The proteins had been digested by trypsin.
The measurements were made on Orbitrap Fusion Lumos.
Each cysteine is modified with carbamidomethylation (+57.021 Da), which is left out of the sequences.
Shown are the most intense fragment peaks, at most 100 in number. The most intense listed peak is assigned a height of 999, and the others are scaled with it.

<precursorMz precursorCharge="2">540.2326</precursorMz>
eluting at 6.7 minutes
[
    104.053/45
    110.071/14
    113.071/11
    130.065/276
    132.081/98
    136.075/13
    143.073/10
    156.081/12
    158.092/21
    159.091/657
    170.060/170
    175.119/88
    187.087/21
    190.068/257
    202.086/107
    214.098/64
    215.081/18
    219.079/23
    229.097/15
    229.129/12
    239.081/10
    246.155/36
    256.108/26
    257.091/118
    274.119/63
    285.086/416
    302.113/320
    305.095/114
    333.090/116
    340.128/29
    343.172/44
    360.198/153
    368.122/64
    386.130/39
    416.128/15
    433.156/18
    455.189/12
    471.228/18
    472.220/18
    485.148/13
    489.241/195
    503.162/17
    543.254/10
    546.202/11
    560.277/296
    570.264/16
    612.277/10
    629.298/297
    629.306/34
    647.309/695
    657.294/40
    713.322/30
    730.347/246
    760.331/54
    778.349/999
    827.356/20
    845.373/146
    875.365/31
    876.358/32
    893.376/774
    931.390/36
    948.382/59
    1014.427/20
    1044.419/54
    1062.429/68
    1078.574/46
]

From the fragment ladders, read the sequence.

Precursor neutral mass is 1078.451 Da (m/z 540.2326, charge state 2+).

y ions: C-terminus first, starting mass water plus a proton (19.018):
y1 175.119: +156.101 = R
y2 246.155: +71.036 = A
y3 360.198: +114.043 = N
y4 489.241: +129.043 = E
y5 560.277: +71.036 = A
y6 647.309: +87.032 = S
y7 778.349: +131.040 = M
y8 893.376: +115.027 = D
The whole peptide (MH+) lies 186.08 above the last y ion, matching W

b ladder, starting at 1.007 for a proton, read from the N-terminus:
b2 302.113: +301.106 = a gap, perhaps D + W
b3 433.156: +131.043 = M

The spectrum is assigned to WDMSAENAR, calculated mass 1078.450 Da.

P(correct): 0.99
Ion assignments: immonium M 104.053, y1-17 158.092, immonium W 159.091, y1 175.119, MS internal 219.079, y2-17 229.129, y2 246.155, a2 274.119, b2 302.113, y3-17 343.172, y3 360.198, b3 433.156, y4-18 471.228, y4 489.241, y5-17 543.254, y5 560.277, y6-18 629.298, y6 647.309, y7 778.349, y8-18 875.365, y8-17 876.358, y8 893.376